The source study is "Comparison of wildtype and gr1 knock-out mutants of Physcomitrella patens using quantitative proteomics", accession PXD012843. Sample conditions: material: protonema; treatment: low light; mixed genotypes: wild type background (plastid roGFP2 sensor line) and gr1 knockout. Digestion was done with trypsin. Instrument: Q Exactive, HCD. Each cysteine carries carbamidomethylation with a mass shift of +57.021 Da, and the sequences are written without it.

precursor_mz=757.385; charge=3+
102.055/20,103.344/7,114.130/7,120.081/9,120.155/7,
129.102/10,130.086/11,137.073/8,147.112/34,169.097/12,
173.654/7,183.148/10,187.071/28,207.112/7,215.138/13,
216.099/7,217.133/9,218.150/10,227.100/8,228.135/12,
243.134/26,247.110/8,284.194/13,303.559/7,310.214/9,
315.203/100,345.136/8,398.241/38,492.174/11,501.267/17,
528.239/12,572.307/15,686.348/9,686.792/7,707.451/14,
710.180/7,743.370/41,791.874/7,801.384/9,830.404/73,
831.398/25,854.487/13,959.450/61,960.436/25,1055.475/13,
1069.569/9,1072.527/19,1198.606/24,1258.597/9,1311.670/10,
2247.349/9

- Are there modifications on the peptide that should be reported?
  Yes, oxidation on M8.

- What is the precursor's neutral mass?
  2269.133 Da, the result of (m/z minus 1.00728) times 3.

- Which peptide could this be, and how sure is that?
  LGINPIVM(+15.99)SAGELESGNAGEPAK
Confidence: 99%

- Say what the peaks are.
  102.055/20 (imm E),103.344/7 (?),114.130/7 (?),120.081/9 (?),120.155/7 (?),
129.102/10 (y_1-H2O),130.086/11 (y_1-NH3),137.073/8 (?),147.112/34 (y_1),169.097/12 (internal-PA),
173.654/7 (?),183.148/10 (?),187.071/28 (internal-GE),207.112/7 (?),215.138/13 (internal-EL-CO),
216.099/7 (internal-SAG),217.133/9 (?),218.150/10 (y_2),227.100/8 (?),228.135/12 (internal-IN),
243.134/26 (internal-EL),247.110/8 (internal-VM(+15.99)),284.194/13 (b_3),303.559/7 (?),310.214/9 (internal-PIV),
315.203/100 (y_3),345.136/8 (?),398.241/38 (b_4),492.174/11 (?),501.267/17 (y_5),
528.239/12 (?),572.307/15 (y_6),686.348/9 (y_7),686.792/7 (?),707.451/14 (b_7),
710.180/7 (?),743.370/41 (y_8),791.874/7 (?),801.384/9 (?),830.404/73 (y_9),
831.398/25 (?),854.487/13 (b_8),959.450/61 (y_10),960.436/25 (?),1055.475/13 (?),
1069.569/9 (b_11),1072.527/19 (y_11),1198.606/24 (b_12),1258.597/9 (y_13),1311.670/10 (?),
2247.349/9 (?)

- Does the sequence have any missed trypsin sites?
  No missed sites.

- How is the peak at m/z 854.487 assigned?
  The signal at m/z 854.487 corresponds to b_8, namely the first 8 residues (LGINPIVM), charge 1+.

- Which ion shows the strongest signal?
  The ion observed at m/z 315.203 is y_3. It represents the last 3 residues (PAK), charge 1+.